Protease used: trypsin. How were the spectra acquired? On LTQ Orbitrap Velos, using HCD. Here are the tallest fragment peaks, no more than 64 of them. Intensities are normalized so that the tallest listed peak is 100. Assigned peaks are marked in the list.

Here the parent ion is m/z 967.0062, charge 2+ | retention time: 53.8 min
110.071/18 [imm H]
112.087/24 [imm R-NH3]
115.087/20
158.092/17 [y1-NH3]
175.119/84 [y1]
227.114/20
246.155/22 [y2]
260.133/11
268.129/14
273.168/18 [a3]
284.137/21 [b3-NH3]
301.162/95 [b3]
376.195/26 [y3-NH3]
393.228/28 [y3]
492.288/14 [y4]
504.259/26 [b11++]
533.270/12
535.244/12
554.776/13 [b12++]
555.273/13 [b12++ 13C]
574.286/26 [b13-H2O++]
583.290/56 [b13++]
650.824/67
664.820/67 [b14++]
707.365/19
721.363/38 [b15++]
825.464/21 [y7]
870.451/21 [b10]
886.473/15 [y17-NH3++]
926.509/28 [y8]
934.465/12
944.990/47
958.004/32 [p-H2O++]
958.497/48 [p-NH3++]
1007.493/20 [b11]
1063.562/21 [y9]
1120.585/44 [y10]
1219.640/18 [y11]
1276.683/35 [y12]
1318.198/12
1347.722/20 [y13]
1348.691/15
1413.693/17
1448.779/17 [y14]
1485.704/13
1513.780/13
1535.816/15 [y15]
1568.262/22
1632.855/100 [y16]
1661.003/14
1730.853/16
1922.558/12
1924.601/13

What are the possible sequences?
#1 GSRPSTAGVGHTGYLVFAR (prob. 99%)

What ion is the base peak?
m/z 1632.855 is identified as y16, representing the last 16 residues (PSTAGVGHTGYLVFAR), charge 1+.

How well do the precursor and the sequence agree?
m/z calculated: 967.0056. Resulting error: +0.6 ppm.